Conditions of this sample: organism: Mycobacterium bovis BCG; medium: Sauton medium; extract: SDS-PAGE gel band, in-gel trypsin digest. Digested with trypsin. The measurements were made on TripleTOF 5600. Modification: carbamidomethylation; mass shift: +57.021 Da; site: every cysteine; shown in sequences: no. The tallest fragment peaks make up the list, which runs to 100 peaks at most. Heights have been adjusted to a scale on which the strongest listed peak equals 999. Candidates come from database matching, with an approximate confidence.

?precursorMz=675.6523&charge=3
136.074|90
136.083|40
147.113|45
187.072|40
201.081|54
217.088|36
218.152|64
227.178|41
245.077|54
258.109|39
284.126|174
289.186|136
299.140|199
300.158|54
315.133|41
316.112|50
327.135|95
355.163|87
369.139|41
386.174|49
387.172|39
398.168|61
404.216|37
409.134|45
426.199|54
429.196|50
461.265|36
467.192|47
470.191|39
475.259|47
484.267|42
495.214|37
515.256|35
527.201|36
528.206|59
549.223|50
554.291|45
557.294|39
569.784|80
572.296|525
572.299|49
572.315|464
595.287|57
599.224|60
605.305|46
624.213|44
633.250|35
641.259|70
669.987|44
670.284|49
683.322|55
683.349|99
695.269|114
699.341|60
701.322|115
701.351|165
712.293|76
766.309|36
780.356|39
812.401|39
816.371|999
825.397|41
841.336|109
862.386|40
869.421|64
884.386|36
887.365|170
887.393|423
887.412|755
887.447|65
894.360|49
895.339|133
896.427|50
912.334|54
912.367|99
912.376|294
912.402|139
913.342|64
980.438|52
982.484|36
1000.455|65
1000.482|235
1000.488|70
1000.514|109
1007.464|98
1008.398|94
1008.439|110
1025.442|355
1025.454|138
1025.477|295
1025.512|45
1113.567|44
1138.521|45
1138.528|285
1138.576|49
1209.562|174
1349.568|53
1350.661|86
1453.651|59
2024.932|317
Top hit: YYAENAEALLADEPADAAK
Est. probability: 0.99
Elemental formula: C89H133N21O33; Bonds covered: 16 of 18; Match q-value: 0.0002; Measured neutral mass: 2023.935 Da
Peak assignments: {"imm Y": 136.07, "y1": 147.11, "AD internal": 187.07, "y2": 218.15, "DE internal": 245.08, "ADA internal": 258.11, "PAD internal": 284.13, "y3": 289.19, "a2": 299.14, "ADE internal": 316.11, "b2": 327.14, "PADA internal": 355.16, "b3": 398.17, "y4": 404.22, "PADAA internal": 426.20, "LADE internal": 429.20, "y5": 475.26, "y6-H2O": 554.29, "y11^2": 557.29, "y6": 572.30, "b5": 641.26, "p-NH3^3": 669.99, "y7-H2O": 683.35, "b6-NH3": 695.27, "y7": 701.35, "b6": 712.29, "y8": 816.37, "b7": 841.34, "y9": 887.41, "b8-H2O": 894.36, "b8-NH3": 895.34, "b8": 912.38, "y10-H2O": 982.48, "y10": 1000.49, "b9-H2O": 1007.46, "b9-NH3": 1008.44, "b9": 1025.45, "y11": 1113.57, "b10": 1138.53, "b11": 1209.56, "b13": 1453.65, "p": 2024.93}